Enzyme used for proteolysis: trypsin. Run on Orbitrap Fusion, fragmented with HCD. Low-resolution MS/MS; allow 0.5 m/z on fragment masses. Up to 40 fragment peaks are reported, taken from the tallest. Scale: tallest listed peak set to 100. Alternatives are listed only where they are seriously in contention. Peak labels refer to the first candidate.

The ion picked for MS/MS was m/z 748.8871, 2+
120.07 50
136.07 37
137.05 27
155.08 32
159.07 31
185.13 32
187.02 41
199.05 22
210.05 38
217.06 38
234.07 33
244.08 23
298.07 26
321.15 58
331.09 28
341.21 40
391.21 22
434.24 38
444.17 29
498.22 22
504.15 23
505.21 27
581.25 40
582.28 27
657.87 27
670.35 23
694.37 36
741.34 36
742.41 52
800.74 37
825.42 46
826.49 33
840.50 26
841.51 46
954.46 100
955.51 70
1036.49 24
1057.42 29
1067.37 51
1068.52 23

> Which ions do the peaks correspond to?
234.07 y2 +SK; 321.15 y3 +S; 434.24 y4 +L; 581.25 y5 +F; 694.37 y6 +L; 825.42 y7 +M; 954.46 y8 +E; 1067.37 y9 +L; 187.02 b2 +VS; 298.07 b3-H2O; 159.07 a2; 120.07 imm(F); 955.51 y8+i; 1068.52 y9+i

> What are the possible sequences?
VSENLEMLFLSSK, 99%

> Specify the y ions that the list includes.
y2, y3, y4, y5, y6, y7, y8 and y9.